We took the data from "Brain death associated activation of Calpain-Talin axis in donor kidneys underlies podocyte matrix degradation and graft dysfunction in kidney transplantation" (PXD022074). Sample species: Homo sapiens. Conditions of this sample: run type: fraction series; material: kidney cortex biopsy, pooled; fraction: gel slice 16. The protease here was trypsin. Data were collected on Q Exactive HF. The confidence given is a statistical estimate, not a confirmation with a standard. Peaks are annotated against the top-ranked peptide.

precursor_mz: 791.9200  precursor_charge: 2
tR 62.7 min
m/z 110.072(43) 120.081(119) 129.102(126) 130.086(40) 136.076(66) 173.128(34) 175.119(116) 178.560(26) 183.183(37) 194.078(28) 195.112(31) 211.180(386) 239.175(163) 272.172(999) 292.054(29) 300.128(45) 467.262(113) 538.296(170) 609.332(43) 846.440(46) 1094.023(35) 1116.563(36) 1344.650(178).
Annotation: 175.119 y1; 272.172 y2; 846.440 y7; 1116.563 y10; 1344.650 y13; 239.175 b2; 467.262 b5; 538.296 b6; 609.332 b7; 211.180 a2; 300.128 int(GGNA); 120.081 imm(F)
Suggested sequence: [Delta:H(2)C(2)]-IVGGNAAQLAQFDPR, probability 90%
Modifications: an acetaldehyde adduct on the N-terminus
Calculated monoisotopic mass: 1581.8263 Da
Backbone bonds with an ion: 7 of 14
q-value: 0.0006
Protein: Glycerol-3-phosphate dehydrogenase [NAD(+)], cytoplasmic (GPD1, P21695)
Organism: Homo sapiens
Neutral mass: 1581.825 Da
Order not fixed by the main ion series: I1-V2, G3-N5, L9-D13